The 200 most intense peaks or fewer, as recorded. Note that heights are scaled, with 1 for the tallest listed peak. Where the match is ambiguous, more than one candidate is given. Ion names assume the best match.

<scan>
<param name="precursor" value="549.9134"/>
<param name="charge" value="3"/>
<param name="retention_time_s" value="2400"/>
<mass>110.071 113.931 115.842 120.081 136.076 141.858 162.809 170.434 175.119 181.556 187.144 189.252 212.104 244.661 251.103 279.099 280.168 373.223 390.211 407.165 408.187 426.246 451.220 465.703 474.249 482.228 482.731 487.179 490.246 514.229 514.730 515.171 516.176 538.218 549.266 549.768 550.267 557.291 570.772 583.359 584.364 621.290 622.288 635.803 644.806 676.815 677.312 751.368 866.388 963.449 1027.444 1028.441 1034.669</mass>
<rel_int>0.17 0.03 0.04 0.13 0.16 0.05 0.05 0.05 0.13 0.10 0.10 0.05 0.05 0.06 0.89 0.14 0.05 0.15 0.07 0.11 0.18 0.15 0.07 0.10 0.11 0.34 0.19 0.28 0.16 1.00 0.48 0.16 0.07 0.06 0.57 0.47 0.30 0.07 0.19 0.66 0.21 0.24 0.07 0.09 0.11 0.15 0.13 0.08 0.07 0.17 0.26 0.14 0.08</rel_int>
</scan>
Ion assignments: 175.119 -> y1, 490.246 -> y4, 408.187 -> y7^2, 465.703 -> y8^2, 570.772 -> y10^2, 279.099 -> b2, 621.290 -> b5, 1027.444 -> b9, 514.229 -> b9^2, 426.246 -> y4-CH4SO, 557.291 -> y5-CH4SO, 751.368 -> y7-CH4SO, 963.449 -> y9-CH4SO, 676.815 -> y12-NH3^2, 251.103 -> a2, 407.165 -> int(PDGH), 110.071 -> imm(H), 136.076 -> imm(Y), 514.730 -> b9^2 isotope, 622.288 -> b5 isotope, 677.312 -> y12-NH3^2 isotope, 1028.441 -> b9 isotope
Interpretation: DYQTLPDGHMPAM[+15.9949]R
Confidence in the match: medium, 75%
Competing matches: DYQTLPDGHM[+15.9949]PAMR (very low, 25%)
Source protein: Actin-binding LIM protein 1 (ABLIM1, O14639); Precursor neutral mass: 1646.718 Da

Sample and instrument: Organism of origin: Homo sapiens. Sample details: strain: HAP1; material: cells; genotype: ADO knockout, transfected with JUNB-FLAG plasmid; health: chronic myelogenous leukemia derived cell line; treatment: non-targeting control siRNA; dose: 25 nM siRNA; medium: IMDM; extract: JUNB-FLAG immunoprecipitation (Flag-Trap), Arg-C digest. Fragment spectra were generated by HCD and measured on Orbitrap Eclipse.